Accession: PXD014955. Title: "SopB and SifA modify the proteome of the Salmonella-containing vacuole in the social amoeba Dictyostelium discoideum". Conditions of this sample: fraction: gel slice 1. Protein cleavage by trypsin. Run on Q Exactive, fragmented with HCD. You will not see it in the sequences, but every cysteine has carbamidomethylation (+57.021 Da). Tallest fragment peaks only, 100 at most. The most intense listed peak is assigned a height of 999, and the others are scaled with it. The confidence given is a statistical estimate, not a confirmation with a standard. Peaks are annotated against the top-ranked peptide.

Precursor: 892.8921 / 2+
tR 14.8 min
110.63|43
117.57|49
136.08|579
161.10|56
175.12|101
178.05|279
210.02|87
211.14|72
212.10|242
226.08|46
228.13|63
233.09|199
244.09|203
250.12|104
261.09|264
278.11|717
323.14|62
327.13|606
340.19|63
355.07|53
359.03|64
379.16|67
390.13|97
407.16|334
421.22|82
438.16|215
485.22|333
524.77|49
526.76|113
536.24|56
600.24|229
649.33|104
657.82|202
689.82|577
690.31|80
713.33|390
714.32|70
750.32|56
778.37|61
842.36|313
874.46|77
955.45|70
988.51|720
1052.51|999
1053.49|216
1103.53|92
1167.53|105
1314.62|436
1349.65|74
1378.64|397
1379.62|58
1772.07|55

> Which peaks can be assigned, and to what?
1052.51 = y8; 988.51 = y8-CH4SO; 278.11 = b2; 327.13 = PND internal; 136.08 = imm(Y); 689.82 = y11^2; 1314.62 = y11-CH4SO; 1378.64 = y11; 713.33 = y5; 407.16 = b3; 485.22 = y3; 842.36 = y6; 261.09 = b2-NH3; 212.10 = PN internal; 600.24 = y4; 244.09 = NE internal; 657.82 = y11-CH4SO^2; 526.76 = y8^2; 1167.53 = y9; 250.12 = a2; 649.33 = y5-CH4SO; 175.12 = y1; 390.13 = b3-NH3; 1103.53 = y9-CH4SO; 421.22 = y3-CH4SO; 211.14 = PL internal; 955.45 = y7; 379.16 = a3; 340.19 = PLE internal; 778.37 = y6-CH4SO; 536.24 = y4-CH4SO; 226.08 = NE-H2O internal

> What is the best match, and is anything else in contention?
YNEPNDPLEIDYM[+15.9949]R
Posterior probability: 99%
Close rivals: none in contention

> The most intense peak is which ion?
m/z 1052.51 corresponds to y8, i.e. the last 8 residues (PLEIDYMR), charge 1+.

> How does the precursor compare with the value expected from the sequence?
That is an error of -1.5 ppm, since the calculated m/z is 892.8934.

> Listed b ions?
b2 and b3.

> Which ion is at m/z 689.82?
The m/z 689.82 peak is y11^2, meaning the last 11 residues (PNDPLEIDYMR), charge 2+.